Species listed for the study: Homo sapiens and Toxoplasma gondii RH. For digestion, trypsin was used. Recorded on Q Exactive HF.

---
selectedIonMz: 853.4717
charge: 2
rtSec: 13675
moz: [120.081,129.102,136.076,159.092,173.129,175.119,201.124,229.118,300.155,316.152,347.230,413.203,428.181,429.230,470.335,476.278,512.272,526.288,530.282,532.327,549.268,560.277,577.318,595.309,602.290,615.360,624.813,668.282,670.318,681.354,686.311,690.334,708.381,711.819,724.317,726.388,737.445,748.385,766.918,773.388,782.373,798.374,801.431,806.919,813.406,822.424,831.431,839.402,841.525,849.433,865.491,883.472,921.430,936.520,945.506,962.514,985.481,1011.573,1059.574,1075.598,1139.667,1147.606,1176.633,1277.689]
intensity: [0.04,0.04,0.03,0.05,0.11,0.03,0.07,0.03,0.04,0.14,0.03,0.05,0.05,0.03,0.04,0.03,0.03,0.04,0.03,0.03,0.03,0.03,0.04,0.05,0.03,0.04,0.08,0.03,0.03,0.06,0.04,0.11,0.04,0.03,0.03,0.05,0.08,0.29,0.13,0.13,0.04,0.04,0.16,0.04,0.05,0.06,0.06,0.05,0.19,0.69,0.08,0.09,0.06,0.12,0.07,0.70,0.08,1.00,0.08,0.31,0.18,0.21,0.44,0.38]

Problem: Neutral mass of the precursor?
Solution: 1704.929 Da, the result of (m/z minus 1.00728) times 2.

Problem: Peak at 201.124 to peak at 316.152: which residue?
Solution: The peaks are 115.028 apart, matching aspartate (D) with residue mass 115.027.

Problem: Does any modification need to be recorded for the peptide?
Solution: No, none.

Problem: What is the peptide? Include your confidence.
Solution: SIDLTTLLTGNTESIK
Estimated confidence: fairly confident

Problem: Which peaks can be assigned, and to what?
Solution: 129.102 y1-H2O, 173.129 a2, 201.124 b2, 229.118 internal ID, 316.152 b3, 347.230 y3, 429.230 b4, 476.278 y4, 512.272 b5-H2O, 530.282 b5, 577.318 y5, 748.385 y7, 801.431 y15-NH3 2+, 831.431 y8-H2O, 849.433 y8, 962.514 y9, 1075.598 y10, 1176.633 y11, 1277.689 y12

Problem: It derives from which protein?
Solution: SAG-related sequence SRS38D (TGRH88_010870, A0A7J6KBV0, Toxoplasma gondii), residues 146 to 161.

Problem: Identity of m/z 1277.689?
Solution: That peak, m/z 1277.689, is y12: the last 12 residues (TTLLTGNTESIK), charge 1+.

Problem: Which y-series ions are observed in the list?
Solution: y3, y4, y5, y7, y8, y9, y10, y11 and y12.

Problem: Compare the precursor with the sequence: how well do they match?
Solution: Error in ppm: +8.4 (calculated m/z 853.4645).